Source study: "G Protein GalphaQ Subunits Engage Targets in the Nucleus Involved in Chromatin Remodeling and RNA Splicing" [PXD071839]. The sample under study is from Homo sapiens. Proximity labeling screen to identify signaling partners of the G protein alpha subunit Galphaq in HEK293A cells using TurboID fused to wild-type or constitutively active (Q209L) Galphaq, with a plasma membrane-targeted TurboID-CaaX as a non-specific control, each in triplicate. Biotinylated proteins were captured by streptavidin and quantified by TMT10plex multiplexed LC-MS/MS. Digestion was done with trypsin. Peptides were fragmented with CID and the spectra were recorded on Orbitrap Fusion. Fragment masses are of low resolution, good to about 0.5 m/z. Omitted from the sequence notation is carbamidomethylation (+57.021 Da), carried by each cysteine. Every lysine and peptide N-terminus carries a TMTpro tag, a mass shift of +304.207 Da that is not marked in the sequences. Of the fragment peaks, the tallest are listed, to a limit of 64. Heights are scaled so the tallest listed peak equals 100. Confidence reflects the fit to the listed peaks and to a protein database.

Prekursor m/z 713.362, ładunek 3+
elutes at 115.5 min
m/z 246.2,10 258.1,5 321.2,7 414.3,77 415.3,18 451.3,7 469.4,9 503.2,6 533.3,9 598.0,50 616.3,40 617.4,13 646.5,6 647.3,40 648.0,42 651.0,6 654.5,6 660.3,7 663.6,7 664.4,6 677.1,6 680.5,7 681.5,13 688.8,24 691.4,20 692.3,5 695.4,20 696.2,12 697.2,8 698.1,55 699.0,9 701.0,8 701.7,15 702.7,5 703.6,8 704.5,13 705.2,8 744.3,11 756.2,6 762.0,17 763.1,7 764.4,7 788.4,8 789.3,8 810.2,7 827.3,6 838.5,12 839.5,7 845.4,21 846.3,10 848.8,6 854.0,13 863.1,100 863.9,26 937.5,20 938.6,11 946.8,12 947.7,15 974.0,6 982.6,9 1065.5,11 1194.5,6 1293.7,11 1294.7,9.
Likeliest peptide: DDGVFVQEVTQN(+0.98)SPAAR, strong, 95%
Mods: deamidation on N12; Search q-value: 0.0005; Order not shown by the fragments: D1-V4, N12-S13, P14-A15
Peak assignments: 246.2 y2 | 414.3 y4 | 415.3 y4 M+1 | 469.4 b6 2+ | 533.3 b7 2+ | 598.0 b8 2+ | 616.3 y6 | 617.4 y6 M+1 | 647.3 b9 2+ | 651.0 y12 2+ | 688.8 b10-H2O 2+ | 691.4 b4 | 692.3 b4 M+1 | 698.1 b10 2+ | 744.3 y7 | 762.0 b11 2+ | 838.5 b5 | 839.5 b5 M+1 | 845.4 y8 | 846.3 y8 M+1 | 854.0 b13-H2O 2+ | 863.1 b13 2+ | 937.5 b6 | 938.6 b6 M+1 | 982.6 b16 2+ | 1065.5 b7 | 1194.5 b8 | 1293.7 b9 | 1294.7 b9 M+1